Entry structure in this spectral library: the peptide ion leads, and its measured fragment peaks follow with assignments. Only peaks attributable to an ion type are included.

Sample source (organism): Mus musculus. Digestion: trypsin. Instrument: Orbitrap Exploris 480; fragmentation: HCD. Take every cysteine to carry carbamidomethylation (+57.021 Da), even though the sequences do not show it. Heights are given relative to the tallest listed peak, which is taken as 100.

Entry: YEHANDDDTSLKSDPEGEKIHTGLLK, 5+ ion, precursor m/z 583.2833
110.0711 ... 28 imm(H), 129.1020 ... 100 y1-H2O, 130.0862 ... 21 y1-NH3, 136.0755 ... 52 imm(Y), 147.1126 ... 28 y1
189.0869 ... 6 internal TS, 199.1071 ... 9 internal PE-CO, 209.1033 ... 7 internal HA, 227.1021 ... 10 internal PE, 231.0605 ... 5 internal DD
242.1856 ... 8 y2-H2O, 249.0989 ... 5 internal EH-H2O, 260.1967 ... 11 y2, 265.1178 ... 9 a2, 267.1089 ... 6 internal EH
331.1613 ... 10 internal KSD, 365.6407 ... 8 b6^2+, 413.1668 ... 5 internal PEGE, 423.1555 ... 8 b7^2+, 430.1705 ... 21 b3
430.3011 ... 9 y4, 438.1724 ... 5 internal HAND, 441.2535 ... 17 y12^3+, 455.2974 ... 7 y8^2+, 480.6702 ... 5 b8^2+
501.2086 ... 9 b4, 531.3462 ... 11 y5, 539.3282 ... 5 y10-H2O^2+, 548.3292 ... 27 y10^2+, 551.2984 ... 5 y15^3+
603.8469 ... 7 y11-H2O^2+, 612.8504 ... 8 y11^2+, 618.0095 ... 9 y17^3+, 650.3915 ... 5 y6-H2O, 651.6935 ... 6 y18^3+
652.0255 ... 8 y18^3+ isotope, 652.3680 ... 10 y12-H2O^2+, 661.3768 ... 39 y12^2+, 730.2717 ... 12 b6, 753.4037 ... 6 y14-H2O^2+
762.4054 ... 14 y14^2+, 781.4942 ... 14 y7, 787.3187 ... 7 b14-H2O^2+, 796.3260 ... 15 b14^2+, 826.4570 ... 12 y15^2+
845.3045 ... 11 b7, 909.5861 ... 5 y8, 960.3260 ... 13 b8, 1095.6575 ... 5 y10
Reliability: firm, 99%

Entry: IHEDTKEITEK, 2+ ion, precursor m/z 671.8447
110.0711 ... 34 imm(H), 129.1021 ... 21 y1-H2O, 130.0860 ... 10 y1-NH3, 147.1127 ... 22 y1, 223.1550 ... 17 a2
239.1133 ... 4 internal HE-CO, 251.1500 ... 60 b2, 258.1442 ... 10 y2-H2O, 267.1081 ... 12 internal HE, 276.1547 ... 9 y2
359.1936 ... 4 y3-H2O, 377.2031 ... 15 y3, 380.1929 ... 15 b3, 382.1356 ... 6 internal HED, 474.2196 ... 4 internal EDTK
490.2859 ... 12 y4, 495.2192 ... 6 b4, 596.2708 ... 3 b5, 601.3213 ... 3 y5-H2O, 606.2997 ... 12 y10-H2O^2+
615.3035 ... 100 y10^2+, 619.3352 ... 10 y5, 724.3647 ... 3 b6, 747.4276 ... 5 y6, 835.3937 ... 8 b7-H2O
848.4722 ... 12 y7, 853.4055 ... 9 b7, 963.4971 ... 23 y8, 966.4896 ... 5 b8, 1074.5289 ... 11 y9-H2O
1092.5420 ... 60 y9
Reliability: firm, 99%

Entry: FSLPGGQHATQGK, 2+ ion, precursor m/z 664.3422
110.0712 ... 17 imm(H), 120.0807 ... 14 imm(F), 129.1020 ... 100 y1-H2O, 130.0864 ... 11 y1-NH3, 147.1126 ... 27 y1
204.1333 ... 5 y2, 207.1104 ... 5 a2, 217.0977 ... 5 b2-H2O, 235.1073 ... 8 b2, 442.2246 ... 5 y9^2+
490.7485 ... 39 y10^2+, 548.2565 ... 5 internal PGGQHA, 641.3340 ... 6 y6, 883.4353 ... 7 y9, 980.4905 ... 29 y10
Reliability: firm, 99%